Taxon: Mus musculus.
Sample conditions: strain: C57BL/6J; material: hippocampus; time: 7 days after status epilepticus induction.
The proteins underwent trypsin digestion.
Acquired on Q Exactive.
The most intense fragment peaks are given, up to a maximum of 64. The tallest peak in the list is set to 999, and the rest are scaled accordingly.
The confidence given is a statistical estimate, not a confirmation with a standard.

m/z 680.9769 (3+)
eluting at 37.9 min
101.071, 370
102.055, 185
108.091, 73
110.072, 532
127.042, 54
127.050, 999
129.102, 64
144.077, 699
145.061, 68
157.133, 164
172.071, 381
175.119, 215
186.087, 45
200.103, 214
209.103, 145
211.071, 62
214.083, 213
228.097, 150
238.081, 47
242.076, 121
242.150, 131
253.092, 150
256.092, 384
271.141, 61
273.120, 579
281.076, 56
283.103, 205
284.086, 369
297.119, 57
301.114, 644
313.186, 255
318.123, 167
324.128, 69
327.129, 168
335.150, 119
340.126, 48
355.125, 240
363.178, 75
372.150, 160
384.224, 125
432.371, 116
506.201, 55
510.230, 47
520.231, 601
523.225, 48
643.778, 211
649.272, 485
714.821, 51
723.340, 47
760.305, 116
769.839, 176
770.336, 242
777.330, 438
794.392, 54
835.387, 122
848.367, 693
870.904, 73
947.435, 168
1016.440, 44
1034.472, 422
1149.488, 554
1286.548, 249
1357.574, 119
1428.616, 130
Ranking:
1. [Carbamidomethyl]-NEAIQAAHDSVAQEGQC[Carbamidomethyl]R, probability 0.85
Modified residues: carbamidomethylation on the N-terminus and carbamidomethylation on C17
Formula: C80H129N29O32S
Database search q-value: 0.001
From protein: Ubiquitin carboxyl-terminal hydrolase isozyme L1 (Uchl1, Q9R0P9)
Precursor neutral mass: 2039.909 Da
Ions assigned: 101.071 (Q immonium), 102.055 (E immonium), 110.072 (H immonium), 144.077 (a1), 172.071 (b1), 175.119 (y1), 186.087 (int(GQ)), 200.103 (int(QA)), 209.103 (int(AH)), 242.150 (int(IQ)), 253.092 (int(HD)), 271.141 (int(QAA)), 273.120 (a2), 283.103 (b2-H2O), 284.086 (b2-NH3), 301.114 (b2), 313.186 (int(AIQ)), 318.123 (y2-NH3), 324.128 (int(AHD)), 335.150 (y2), 340.126 (int(HDS)), 355.125 (b3-NH3), 372.150 (b3), 384.224 (int(AIQA)), 520.231 (y4), 643.778 (y11 2+), 649.272 (y5), 714.821 (y13 2+), 760.305 (y6-NH3), 769.839 (y14-H2O 2+), 770.336 (y14-NH3 2+), 777.330 (y6), 835.387 (y15 2+), 848.367 (y7), 870.904 (y16 2+), 947.435 (y8), 1034.472 (y9), 1149.488 (y10), 1286.548 (y11), 1357.574 (y12), 1428.616 (y13)